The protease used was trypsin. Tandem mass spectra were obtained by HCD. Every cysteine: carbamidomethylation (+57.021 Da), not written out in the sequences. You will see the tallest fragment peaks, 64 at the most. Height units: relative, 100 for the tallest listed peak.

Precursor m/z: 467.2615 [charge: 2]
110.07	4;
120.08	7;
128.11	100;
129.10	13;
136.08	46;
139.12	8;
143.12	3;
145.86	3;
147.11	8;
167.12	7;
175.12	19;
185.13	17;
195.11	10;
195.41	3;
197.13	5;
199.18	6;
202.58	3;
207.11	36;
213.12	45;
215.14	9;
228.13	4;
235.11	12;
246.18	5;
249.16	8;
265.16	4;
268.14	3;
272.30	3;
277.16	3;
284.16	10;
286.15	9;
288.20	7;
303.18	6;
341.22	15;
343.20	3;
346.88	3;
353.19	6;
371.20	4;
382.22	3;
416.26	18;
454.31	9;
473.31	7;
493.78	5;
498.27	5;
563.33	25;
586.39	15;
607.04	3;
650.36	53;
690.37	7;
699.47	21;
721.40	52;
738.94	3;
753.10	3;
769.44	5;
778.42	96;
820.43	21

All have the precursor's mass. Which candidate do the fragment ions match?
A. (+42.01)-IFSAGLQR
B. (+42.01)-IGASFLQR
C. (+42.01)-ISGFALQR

It is B, (+42.01)-IGASFLQR.

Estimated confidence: 99%
Fragment assignments: 120.08 = imm. F, 128.11 = a_1, 175.12 = y_1, 185.13 = a_2, 195.11 = b_2-H2O, 207.11 = int. SF-CO, 213.12 = b_2, 235.11 = int. SF, 284.16 = b_3, 286.15 = y_2-NH3, 303.18 = y_2, 353.19 = b_4-H2O, 371.20 = b_4, 416.26 = y_3, 563.33 = y_4, 650.36 = y_5, 721.40 = y_6, 778.42 = y_7